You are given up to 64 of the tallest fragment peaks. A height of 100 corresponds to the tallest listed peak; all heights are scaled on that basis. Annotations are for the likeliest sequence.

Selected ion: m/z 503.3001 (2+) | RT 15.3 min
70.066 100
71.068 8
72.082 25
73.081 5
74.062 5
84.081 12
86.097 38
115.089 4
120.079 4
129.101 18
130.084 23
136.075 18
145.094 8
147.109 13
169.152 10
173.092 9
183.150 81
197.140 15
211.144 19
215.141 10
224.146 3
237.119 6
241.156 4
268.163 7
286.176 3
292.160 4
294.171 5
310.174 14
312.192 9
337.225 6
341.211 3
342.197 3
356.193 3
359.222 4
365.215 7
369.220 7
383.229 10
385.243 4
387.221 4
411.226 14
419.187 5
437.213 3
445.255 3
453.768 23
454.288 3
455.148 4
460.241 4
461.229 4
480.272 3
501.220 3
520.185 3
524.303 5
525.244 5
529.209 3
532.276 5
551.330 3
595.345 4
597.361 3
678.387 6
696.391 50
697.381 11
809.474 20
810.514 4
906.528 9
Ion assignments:
imm P: 70.07
imm P 13C: 71.07
imm V: 72.08
imm T: 74.06
imm K-NH3: 84.08
imm L/I: 86.10
y1-H2O: 129.10
y1-NH3: 130.08
imm Y: 136.08
int(TA-CO): 145.09
y1: 147.11
int(TA): 173.09
int(PI-CO): 183.15
int(PI): 211.14
int(IT): 215.14
int(ITA-H2O): 268.16
int(ITA): 286.18
y2-H2O: 292.16
y2: 310.17
int(PIT): 312.19
int(PITA): 383.23
int(TALT): 387.22
y3: 411.23
y8-NH3++: 445.26
y8++: 453.77
y4: 524.30
y5: 595.35
int(PITALT): 597.36
y6-H2O: 678.39
y6: 696.39
y7: 809.47
y8: 906.53
Leading candidate: VPITALTYK, probability 99%
PTMs: none
Theoretical neutral mass: 1004.5906 Da
Error: -5.0 ppm
Intensity explained: 79%
Bonds covered: 8 of 8
Species: Apis mellifera
Residues whose order the peaks leave open: none

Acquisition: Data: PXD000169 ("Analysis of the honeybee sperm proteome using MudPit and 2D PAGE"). Source organism: Apis mellifera. Sample conditions: material: sperm; time: adult male, 2-3 weeks after emergence; method: MudPIT, strong cation exchange then C18, Agilent QTOF. The proteins had been digested by trypsin.